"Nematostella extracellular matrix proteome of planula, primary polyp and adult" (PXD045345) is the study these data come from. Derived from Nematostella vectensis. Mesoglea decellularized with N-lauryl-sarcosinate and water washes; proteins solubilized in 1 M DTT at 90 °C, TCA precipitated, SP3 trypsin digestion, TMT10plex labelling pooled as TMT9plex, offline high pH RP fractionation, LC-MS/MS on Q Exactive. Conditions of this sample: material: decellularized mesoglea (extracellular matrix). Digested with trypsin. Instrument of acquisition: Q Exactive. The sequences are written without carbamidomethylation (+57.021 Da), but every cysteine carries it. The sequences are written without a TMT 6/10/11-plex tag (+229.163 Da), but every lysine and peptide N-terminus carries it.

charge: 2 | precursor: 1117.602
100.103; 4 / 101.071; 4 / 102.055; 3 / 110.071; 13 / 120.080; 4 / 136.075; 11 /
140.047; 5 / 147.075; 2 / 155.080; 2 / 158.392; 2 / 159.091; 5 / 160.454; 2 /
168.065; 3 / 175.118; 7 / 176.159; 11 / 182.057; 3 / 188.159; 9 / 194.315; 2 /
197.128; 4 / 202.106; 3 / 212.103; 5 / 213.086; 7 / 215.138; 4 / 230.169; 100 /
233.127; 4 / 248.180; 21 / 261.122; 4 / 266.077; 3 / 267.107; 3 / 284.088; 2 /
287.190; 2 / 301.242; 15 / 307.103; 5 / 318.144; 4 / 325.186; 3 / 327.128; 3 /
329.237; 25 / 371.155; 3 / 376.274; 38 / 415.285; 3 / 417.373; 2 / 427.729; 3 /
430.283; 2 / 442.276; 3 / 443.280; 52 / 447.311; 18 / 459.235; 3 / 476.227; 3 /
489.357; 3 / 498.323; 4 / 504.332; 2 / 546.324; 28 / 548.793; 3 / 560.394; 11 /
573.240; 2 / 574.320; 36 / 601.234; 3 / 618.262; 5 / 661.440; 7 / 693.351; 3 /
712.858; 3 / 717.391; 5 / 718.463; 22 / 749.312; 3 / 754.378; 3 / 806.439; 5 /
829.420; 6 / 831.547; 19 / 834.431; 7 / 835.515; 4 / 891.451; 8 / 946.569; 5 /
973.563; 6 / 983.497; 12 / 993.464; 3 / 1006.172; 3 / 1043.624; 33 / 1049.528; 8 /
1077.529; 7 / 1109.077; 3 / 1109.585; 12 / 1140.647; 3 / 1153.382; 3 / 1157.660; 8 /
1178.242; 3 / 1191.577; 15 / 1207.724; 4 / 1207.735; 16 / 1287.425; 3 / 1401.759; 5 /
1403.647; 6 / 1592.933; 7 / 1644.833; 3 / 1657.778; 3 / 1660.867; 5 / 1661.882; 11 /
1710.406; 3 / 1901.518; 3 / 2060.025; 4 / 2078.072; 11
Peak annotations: 376.274 y1 +K, 447.311 y2 +A, 560.394 y3 +L, 661.440 y4 +T, 718.463 y5 +G, 831.547 y6 +I, 946.569 y7 +D, 1043.624 y8 +P, 1157.660 y9 +N, 1660.867 y13, 329.237 b1 +V, 443.280 b2 +N, 574.320 b3 +M, 834.431 b5 +PY, 891.451 b6 +G, 1077.529 b7 +W, 1191.577 b8 +N, 1403.647 b10 +PD, 430.283 y2-NH3, 1140.647 y9-NH3, 1657.778 b13-NH3, 301.242 a1, 415.285 a2, 546.324 a3, 806.439 a5, 1109.077 p-NH3^2, 197.128 internal TL-H2O, 212.103 internal NP, 213.086 internal PD, 215.138 internal TL, 233.127 internal PY-CO, 261.122 internal PY, 318.144 internal PYG, 327.128 internal NPD, 618.262 internal PYGWN, 136.075 imm. Y, 159.091 imm. W, 230.169 tag ion
Possible identities:
* VNMPYGWNPDIGTLAK (99%)
Mods: only the fixed ones
Calculated monoisotopic mass: 2233.1971 Da
Share of listed intensity explained: 64%
Species: Nematostella vectensis
Observed mass: 2233.189 Da
Order taken from the database: P4-Y5